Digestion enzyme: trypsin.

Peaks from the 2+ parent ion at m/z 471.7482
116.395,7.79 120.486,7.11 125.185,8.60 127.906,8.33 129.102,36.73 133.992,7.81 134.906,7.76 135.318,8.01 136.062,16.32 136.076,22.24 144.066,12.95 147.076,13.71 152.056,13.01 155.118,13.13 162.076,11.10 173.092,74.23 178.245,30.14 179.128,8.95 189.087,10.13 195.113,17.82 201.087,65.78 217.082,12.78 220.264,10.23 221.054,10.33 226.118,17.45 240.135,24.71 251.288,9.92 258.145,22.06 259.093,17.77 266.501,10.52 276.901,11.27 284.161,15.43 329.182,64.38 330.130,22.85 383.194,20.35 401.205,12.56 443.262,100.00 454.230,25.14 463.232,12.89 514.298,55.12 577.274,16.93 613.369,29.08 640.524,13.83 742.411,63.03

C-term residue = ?
It is lysine (K).

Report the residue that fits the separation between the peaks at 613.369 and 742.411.
Peak-to-peak difference 129.042; matches glutamate (E), residue mass 129.043.

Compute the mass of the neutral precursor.
941.482 Da, where the mass equals 2 times (m/z − 1.00728).

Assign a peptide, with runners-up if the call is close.
AEEVAPQAK
Assignment confidence: 98%

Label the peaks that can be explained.
y4+ 443.262; y5+ 514.298; y6+ 613.369; y7+ 742.411; b2+ 201.087; b3+ 330.130; y1-H2O+ 129.102; y3-NH3+ 329.182; a2+ 173.092; precursor-NH3++ 463.232; int(PQ) 226.118; int(EE) 259.093

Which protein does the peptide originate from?
PspA (A0A1W6AYW1), residues 206 to 214 (not unique: other genes encoding it, 3).

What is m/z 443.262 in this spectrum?
Ion y4+ is the peak at m/z 443.262: the last 4 residues (PQAK), charge 1+.